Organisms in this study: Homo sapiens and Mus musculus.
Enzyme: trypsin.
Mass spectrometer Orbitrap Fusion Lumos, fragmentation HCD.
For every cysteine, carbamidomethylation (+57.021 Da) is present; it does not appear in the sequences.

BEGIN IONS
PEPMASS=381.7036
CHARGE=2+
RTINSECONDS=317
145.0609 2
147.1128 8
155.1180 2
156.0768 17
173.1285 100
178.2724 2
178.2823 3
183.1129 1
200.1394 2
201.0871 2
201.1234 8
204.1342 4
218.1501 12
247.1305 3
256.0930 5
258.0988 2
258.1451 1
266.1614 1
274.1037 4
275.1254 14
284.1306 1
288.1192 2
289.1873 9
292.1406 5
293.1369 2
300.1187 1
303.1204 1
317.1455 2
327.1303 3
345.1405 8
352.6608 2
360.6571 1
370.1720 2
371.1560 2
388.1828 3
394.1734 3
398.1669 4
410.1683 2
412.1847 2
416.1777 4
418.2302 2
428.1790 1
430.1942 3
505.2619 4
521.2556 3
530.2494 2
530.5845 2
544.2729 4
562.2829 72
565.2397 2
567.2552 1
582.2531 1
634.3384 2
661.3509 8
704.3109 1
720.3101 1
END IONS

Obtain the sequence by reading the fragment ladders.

Precursor at m/z 381.7036 and 2+, hence neutral mass 761.393 Da.

The y ladder begins at 19.018 (water plus a proton) and is read from the C-terminus:
y1 147.1128: +128.0950 = K
y2 218.1501: +71.0373 = A
y3 289.1873: +71.0372 = A
y4 418.2302: +129.0429 = E
y5 505.2619: +87.0317 = S
y6 562.2829: +57.0210 = G
y7 661.3509: +99.0680 = V
MH+ - last y ion: 101.05 = T

Beginning at a proton (1.007), read the b ions from the N-terminus:
b2 201.1234: +200.1161 = perhaps L/I + S, or T + V (order unknown)
b3 258.1451: +57.0217 = G

Answer: the peptide is TVGSEAAK, with calculated mass 761.392 Da.

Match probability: 99%
Assigned peaks: 147.11 [y1], 218.15 [y2], 289.19 [y3], 418.23 [y4], 505.26 [y5], 562.28 [y6], 661.35 [y7], 201.12 [b2], 258.15 [b3], 200.14 [y2-H2O], 544.27 [y6-H2O], 183.11 [b2-H2O], 173.13 [a2], 145.06 [internal-GS], 201.09 [internal-EA], 256.09 [internal-GSE-H2O], 274.10 [internal-GSE], 288.12 [internal-SEA], 345.14 [internal-GSEA]